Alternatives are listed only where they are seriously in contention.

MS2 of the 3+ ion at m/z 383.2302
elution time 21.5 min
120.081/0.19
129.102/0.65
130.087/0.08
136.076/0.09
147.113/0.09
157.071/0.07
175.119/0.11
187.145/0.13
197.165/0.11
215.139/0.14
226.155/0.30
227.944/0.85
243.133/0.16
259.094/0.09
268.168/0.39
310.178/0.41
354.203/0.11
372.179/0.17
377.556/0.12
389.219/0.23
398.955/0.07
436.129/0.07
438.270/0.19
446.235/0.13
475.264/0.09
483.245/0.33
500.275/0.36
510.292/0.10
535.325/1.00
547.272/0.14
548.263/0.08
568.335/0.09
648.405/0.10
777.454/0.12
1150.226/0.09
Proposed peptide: KLEEIPKYK
Estimated probability: 0.99
Monoisotopic mass: 1146.6649 Da
Mass error: +3.4 ppm
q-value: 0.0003
Observed mass: 1146.669 Da
Order not shown by the fragments: L2-E3
Ion assignments:
535.33 → y4+
129.10 → y1-H2O+
310.18 → y2+
268.17 → y4++
500.28 → b4+
483.25 → b4-NH3+
226.16 → int. PK
389.22 → int. PKY
438.27 → y3+
372.18 → int. LEE
243.13 → int. LE
215.14 → int. LE-CO
777.45 → y6+
377.56 → precursor-NH3+++
354.20 → b3-NH3+
510.29 → y8++
648.41 → y5+
136.08 → imm Y
259.09 → int. EE
147.11 → y1+
130.09 → y1-NH3+

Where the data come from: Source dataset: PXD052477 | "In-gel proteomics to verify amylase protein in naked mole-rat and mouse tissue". The study covers Mus musculus and Heterocephalus glaber. The sample: extract: in-gel tryptic digest. The protein sample was treated with trypsin for digestion. The instrument was Orbitrap Exploris 480, and the fragmentation method was HCD.